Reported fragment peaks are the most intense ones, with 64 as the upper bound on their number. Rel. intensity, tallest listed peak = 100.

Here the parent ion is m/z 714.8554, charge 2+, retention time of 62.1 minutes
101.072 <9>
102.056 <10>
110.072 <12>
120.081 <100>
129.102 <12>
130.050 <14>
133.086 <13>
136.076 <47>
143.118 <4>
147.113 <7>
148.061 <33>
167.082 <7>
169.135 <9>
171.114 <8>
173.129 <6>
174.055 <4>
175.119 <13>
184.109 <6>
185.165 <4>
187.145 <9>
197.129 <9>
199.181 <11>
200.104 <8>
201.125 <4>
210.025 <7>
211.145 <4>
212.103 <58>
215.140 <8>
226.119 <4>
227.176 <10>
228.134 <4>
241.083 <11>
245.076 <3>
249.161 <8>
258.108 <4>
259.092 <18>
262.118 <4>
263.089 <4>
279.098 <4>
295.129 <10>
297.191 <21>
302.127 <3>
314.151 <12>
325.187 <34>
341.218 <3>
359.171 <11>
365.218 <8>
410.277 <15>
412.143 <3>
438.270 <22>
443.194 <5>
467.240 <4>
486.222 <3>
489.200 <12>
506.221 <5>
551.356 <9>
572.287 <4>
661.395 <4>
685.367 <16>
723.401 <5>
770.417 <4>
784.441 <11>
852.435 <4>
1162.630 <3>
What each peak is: 148.061 = y1, 295.129 = y2, 506.221 = y4, 212.103 = b3, 325.187 = b4, 438.270 = b5, 551.356 = b6, 723.401 = b8, 130.050 = y1-H2O, 489.200 = y4-NH3, 184.109 = a3, 297.191 = a4, 410.277 = a5, 143.118 = int(GL-CO), 171.114 = int(GL), 199.181 = int(LL-CO), 227.176 = int(LL), 228.134 = int(GGL), 245.076 = int(DE), 262.118 = int(NF), 341.218 = int(GGLL), 359.171 = int(PNF), 102.056 = E immonium, 120.081 = F immonium
Top hit: PGGLLLGDEAPNFE
Conf.: 99%
PTMs: none
Calculated monoisotopic mass: 1427.6933 Da
Precursor mass error: +2.1 ppm
Explained intensity: 55%
Backbone bonds with an ion: 8 of 13
Protein: Peroxiredoxin-6 (Prdx6, O08709)
Measured neutral mass: 1427.696 Da
Order not shown by the fragments: P1-G3, G7-D8, E9-A10, P11-N12

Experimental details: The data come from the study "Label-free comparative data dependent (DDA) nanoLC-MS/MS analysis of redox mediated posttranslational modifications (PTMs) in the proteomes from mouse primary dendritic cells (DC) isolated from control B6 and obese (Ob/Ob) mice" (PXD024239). Origin (species): Mus musculus. The proteins had been digested by trypsin. Analysis was carried out on Q Exactive HF.